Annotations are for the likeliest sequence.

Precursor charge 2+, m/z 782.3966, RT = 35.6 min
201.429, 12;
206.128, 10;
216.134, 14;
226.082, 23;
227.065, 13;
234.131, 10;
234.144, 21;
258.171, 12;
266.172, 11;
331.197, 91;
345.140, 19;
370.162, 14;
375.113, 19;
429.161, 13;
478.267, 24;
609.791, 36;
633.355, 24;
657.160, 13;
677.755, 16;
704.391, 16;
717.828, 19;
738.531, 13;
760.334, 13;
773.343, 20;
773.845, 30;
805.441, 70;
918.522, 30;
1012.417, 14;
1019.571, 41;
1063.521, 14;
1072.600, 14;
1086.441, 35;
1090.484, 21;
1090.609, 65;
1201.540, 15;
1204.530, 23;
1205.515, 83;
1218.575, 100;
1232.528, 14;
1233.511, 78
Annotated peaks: 234.144 [y_2] | 633.355 [y_7] | 704.391 [y_8] | 805.441 [y_9] | 918.522 [y_10] | 1019.571 [y_11] | 1090.609 [y_12] | 375.113 [b_4] | 216.134 [y_2-H2O] | 1072.600 [y_12-H2O]
Candidate peptides:
1. GSDDVATITAAATVGSK, probability 99%
Elemental formula: C64H110N18O27
Calculated monoisotopic mass: 1562.7788 Da
Precursor error: -0.1 ppm
Bond coverage: 8 of 16
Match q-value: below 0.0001
Species: Chaetomium thermophilum

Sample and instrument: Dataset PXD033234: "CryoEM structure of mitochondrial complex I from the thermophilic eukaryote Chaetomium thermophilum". Sample species: Thermochaetoides thermophila. Protease: trypsin. MS2 spectra: HCD, acquired on Orbitrap Fusion Lumos.